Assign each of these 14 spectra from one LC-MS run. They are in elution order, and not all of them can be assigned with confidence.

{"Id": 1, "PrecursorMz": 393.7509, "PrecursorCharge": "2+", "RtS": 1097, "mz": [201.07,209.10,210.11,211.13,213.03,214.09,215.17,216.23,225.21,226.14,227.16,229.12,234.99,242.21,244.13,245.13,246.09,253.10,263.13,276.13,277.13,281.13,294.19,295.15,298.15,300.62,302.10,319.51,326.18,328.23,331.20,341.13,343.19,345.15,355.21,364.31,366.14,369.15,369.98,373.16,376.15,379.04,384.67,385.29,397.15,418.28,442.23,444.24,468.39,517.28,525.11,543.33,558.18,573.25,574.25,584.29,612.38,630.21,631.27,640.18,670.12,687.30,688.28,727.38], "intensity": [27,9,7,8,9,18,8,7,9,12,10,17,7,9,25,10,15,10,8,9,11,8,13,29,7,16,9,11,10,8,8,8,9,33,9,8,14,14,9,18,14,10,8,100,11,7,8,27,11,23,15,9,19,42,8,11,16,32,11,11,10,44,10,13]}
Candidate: RLVVGSR
Posterior probability: 0.85
Peak labels: 418.28 = y4; 517.28 = y5; 630.21 = y6; 369.15 = b3; 468.39 = b4; 263.13 = b5++; 612.38 = b6; 302.10 = y3-NH3; 253.10 = b2-NH3; 242.21 = a2; 341.13 = a3; 384.67 = precursor-H2O++; 631.27 = y6 isotope

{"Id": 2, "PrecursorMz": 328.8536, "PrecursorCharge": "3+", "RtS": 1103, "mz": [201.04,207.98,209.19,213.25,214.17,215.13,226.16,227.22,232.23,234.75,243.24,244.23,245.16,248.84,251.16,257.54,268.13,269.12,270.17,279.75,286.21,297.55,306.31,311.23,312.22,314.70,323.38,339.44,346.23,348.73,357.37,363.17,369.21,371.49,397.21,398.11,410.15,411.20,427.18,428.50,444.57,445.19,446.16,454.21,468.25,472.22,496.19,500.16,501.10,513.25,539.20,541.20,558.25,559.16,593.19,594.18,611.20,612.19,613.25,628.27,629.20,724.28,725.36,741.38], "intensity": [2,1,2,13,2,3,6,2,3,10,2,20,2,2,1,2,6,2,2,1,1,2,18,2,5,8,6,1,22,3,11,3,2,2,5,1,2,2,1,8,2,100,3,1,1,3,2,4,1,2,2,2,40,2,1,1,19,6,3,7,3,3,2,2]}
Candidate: unassigned

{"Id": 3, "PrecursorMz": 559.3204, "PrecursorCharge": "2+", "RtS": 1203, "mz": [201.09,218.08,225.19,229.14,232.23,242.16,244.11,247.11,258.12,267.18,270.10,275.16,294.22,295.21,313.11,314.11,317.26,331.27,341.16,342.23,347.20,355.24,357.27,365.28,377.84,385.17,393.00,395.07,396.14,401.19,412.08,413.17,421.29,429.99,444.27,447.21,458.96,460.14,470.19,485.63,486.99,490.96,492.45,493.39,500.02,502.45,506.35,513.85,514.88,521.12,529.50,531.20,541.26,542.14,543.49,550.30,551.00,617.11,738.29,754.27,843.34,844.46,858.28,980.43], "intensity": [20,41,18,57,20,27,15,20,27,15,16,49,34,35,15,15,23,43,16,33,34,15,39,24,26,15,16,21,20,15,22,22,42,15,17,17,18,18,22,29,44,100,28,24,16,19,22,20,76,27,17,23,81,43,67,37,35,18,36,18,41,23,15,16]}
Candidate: unknown

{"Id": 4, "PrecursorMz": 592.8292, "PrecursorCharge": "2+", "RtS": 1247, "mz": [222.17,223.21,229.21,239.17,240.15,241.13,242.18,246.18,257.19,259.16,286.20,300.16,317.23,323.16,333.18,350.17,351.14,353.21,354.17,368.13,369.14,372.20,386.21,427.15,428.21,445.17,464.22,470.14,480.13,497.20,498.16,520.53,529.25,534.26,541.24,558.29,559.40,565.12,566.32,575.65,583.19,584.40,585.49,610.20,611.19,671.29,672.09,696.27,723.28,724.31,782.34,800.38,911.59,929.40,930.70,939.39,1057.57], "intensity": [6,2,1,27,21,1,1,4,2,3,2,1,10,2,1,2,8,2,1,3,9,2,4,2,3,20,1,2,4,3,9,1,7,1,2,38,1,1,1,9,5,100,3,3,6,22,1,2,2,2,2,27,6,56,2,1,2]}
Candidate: no confident match

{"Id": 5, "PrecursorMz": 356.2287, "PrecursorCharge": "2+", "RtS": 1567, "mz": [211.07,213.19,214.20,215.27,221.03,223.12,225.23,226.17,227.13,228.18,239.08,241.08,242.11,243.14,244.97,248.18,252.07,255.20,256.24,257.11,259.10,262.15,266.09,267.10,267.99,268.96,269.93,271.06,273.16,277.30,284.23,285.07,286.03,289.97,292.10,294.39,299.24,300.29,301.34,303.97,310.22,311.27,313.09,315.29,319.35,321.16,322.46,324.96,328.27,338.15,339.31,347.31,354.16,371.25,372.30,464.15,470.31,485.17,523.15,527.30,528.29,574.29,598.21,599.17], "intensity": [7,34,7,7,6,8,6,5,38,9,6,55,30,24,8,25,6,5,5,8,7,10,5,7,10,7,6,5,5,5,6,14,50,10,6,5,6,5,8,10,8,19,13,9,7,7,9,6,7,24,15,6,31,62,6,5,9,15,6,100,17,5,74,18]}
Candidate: LAGVPVR
Posterior probability: 0.60
Peak labels: 371.25 = y3; 470.31 = y4; 527.30 = y5; 598.21 = y6; 257.11 = y2-NH3; 372.30 = y3 isotope; 528.29 = y5 isotope; 599.17 = y6 isotope

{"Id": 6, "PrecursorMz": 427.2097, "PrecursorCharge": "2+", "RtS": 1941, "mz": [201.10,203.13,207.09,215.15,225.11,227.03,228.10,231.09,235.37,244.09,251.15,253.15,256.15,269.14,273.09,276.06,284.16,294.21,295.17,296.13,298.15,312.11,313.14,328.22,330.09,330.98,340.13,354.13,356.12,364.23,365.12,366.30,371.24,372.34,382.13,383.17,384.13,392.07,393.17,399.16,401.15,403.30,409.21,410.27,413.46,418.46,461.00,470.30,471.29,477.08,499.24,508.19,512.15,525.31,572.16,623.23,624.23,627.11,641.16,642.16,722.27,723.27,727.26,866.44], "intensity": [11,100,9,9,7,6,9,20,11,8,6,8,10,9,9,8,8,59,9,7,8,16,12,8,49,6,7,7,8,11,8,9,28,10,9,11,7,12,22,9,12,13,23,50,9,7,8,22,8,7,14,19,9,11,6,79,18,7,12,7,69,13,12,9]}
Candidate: MVDDVFK
Posterior probability: 0.90
Peak labels: 294.21 = y2; 393.17 = y3; 508.19 = y4; 623.23 = y5; 312.11 = y5++; 722.27 = y6; 231.09 = b2; 461.00 = b4; 276.06 = y2-H2O; 328.22 = b3-H2O; 203.13 = a2; 624.23 = y5 isotope; 723.27 = y6 isotope

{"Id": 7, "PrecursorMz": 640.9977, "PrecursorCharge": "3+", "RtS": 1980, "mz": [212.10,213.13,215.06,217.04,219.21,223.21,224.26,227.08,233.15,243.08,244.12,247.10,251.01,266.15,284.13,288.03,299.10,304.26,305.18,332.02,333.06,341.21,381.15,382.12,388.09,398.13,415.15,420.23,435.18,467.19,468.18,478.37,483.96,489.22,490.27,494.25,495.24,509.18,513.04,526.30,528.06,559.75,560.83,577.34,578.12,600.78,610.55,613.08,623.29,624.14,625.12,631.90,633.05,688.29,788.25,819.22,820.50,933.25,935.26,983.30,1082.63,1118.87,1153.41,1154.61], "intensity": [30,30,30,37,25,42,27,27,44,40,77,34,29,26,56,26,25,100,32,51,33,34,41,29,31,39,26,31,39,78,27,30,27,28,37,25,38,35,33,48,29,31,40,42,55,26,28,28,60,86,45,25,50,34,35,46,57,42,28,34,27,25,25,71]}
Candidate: unassigned

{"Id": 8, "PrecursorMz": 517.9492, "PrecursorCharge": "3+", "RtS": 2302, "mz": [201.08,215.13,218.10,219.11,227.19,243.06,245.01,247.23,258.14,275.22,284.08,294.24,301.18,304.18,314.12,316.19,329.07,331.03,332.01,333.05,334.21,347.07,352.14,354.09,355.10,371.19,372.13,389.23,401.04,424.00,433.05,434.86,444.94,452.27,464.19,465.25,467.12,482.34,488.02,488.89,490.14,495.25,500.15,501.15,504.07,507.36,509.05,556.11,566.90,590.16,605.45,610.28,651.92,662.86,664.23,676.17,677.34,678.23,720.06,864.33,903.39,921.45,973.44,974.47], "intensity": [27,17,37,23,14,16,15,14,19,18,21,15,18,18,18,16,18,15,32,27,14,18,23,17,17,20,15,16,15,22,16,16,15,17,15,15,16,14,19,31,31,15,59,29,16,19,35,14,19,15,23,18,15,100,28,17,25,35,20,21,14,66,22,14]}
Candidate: unassigned

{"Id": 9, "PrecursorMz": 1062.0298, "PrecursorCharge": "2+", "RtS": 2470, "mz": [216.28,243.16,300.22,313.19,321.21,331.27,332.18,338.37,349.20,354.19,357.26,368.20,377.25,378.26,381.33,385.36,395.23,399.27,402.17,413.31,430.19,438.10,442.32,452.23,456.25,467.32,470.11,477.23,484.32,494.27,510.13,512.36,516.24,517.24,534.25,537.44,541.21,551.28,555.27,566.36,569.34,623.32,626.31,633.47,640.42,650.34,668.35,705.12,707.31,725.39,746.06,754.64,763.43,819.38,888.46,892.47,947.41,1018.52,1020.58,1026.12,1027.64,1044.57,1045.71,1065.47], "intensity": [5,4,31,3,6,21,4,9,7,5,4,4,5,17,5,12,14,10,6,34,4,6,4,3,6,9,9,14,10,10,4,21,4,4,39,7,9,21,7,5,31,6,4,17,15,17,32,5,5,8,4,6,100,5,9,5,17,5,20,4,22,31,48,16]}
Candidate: no confident match

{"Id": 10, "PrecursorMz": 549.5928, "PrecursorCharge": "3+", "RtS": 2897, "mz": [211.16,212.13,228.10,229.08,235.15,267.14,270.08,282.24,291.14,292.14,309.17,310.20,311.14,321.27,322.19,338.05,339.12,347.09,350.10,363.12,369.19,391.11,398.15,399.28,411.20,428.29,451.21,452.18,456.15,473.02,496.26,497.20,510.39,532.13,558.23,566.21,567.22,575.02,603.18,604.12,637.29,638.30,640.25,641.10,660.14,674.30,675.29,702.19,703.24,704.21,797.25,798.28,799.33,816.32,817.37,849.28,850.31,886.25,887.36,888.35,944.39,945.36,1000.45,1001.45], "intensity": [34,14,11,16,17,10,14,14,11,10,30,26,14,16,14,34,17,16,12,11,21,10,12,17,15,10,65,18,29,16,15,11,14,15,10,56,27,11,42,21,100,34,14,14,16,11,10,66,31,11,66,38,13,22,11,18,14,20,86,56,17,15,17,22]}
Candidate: unknown

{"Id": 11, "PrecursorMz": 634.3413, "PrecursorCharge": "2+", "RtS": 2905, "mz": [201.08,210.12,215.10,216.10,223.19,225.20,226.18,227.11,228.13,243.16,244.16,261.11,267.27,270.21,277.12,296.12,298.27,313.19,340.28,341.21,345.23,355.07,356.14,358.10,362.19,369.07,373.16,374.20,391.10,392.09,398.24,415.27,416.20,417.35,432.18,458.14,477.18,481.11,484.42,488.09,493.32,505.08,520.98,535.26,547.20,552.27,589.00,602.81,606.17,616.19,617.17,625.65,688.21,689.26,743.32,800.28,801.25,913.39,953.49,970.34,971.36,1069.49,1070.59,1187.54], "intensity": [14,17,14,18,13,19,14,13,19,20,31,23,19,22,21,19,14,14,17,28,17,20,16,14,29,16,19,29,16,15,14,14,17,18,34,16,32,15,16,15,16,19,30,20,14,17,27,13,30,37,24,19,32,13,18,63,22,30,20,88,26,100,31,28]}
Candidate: unidentified

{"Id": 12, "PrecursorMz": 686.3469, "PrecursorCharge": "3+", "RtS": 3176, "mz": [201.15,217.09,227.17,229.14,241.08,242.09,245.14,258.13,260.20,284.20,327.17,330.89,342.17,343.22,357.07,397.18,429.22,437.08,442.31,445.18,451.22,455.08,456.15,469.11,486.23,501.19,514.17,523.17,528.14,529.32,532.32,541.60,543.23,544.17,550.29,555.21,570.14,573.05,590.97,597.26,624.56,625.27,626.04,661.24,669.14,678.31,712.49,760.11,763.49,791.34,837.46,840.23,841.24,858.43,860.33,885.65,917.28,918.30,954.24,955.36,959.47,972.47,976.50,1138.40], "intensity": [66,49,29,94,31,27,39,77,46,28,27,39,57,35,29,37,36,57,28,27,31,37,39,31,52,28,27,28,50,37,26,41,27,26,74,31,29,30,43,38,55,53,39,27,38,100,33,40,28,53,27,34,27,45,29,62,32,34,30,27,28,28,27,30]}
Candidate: unidentified

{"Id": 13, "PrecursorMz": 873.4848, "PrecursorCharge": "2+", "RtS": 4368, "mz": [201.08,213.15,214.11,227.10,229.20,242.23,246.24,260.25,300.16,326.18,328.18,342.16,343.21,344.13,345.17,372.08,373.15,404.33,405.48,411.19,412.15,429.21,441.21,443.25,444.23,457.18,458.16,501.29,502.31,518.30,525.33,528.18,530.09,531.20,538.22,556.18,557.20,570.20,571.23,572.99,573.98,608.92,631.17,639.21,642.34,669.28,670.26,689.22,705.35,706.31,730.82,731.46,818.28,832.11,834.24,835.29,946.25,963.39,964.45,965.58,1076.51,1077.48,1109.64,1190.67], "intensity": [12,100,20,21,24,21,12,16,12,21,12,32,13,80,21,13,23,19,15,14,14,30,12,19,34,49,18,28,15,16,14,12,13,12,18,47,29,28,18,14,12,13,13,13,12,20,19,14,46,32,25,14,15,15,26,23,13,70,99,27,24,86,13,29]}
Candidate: none found

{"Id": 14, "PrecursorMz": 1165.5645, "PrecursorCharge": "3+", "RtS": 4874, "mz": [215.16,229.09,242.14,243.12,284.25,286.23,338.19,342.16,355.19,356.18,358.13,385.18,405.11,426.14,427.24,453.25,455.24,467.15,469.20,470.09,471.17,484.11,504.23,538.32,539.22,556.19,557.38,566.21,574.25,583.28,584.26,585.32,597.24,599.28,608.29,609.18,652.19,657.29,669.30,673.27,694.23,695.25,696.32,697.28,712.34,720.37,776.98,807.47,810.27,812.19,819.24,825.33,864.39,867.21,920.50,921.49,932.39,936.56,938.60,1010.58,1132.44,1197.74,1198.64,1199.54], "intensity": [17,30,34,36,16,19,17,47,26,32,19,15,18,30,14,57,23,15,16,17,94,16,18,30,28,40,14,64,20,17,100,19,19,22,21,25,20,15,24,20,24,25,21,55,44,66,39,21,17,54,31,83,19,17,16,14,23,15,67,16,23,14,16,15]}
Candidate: unidentified

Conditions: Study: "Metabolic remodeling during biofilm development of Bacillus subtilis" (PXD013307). organism=Bacillus subtilis subsp. subtilis NCIB 3610 = ATCC 6051 = DSM 10. Conditions of this sample: strain: NCIB 3610; material: pellicle biofilm cells; time: 32 h. The digestion used trypsin. MS2 fragmentation method: HCD. Low-resolution MS/MS; allow 0.5 m/z on fragment masses.